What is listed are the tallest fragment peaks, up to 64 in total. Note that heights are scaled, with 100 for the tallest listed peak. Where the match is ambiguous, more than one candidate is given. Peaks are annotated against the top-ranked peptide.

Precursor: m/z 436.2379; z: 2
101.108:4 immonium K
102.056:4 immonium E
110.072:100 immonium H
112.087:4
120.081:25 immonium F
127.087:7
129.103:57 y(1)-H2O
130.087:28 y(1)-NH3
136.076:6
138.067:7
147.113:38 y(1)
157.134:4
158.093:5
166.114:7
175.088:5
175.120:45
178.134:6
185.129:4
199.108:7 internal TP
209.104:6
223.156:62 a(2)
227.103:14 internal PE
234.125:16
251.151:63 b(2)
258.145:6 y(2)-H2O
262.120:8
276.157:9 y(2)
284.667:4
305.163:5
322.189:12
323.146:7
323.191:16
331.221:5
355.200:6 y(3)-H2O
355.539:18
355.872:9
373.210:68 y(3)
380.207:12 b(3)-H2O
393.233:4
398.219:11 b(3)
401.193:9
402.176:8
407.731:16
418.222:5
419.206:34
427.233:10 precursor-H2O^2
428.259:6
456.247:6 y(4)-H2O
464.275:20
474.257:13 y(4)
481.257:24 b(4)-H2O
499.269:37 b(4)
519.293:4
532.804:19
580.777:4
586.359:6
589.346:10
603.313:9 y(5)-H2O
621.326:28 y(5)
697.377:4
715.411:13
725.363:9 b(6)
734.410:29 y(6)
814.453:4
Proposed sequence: HLFTPEK
Assignment confidence: firm, 99%
Alternative assignments: none close
Modifications: none
Monoisotopic mass: 870.4600 Da
Matched intensity: 64%
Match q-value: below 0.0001
Protein: Queuine tRNA-ribosyltransferase (tgt, Q72E53)
Taxon: Nitratidesulfovibrio vulgaris
Precursor neutral mass: 870.461 Da

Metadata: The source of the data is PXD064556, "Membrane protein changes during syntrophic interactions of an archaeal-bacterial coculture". The study covers Nitratidesulfovibrio vulgaris str. Hildenborough and Methanococcus maripaludis S2. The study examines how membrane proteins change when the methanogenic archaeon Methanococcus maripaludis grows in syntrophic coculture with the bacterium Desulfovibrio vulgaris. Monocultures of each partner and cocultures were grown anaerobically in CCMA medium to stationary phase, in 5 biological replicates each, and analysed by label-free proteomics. Sample conditions: material: whole cells; medium: CCMA medium, anaerobic, 37 °C; time: stationary phase. Digestion was done with trypsin. MS/MS on Orbitrap Exploris 480, fragmentation by HCD.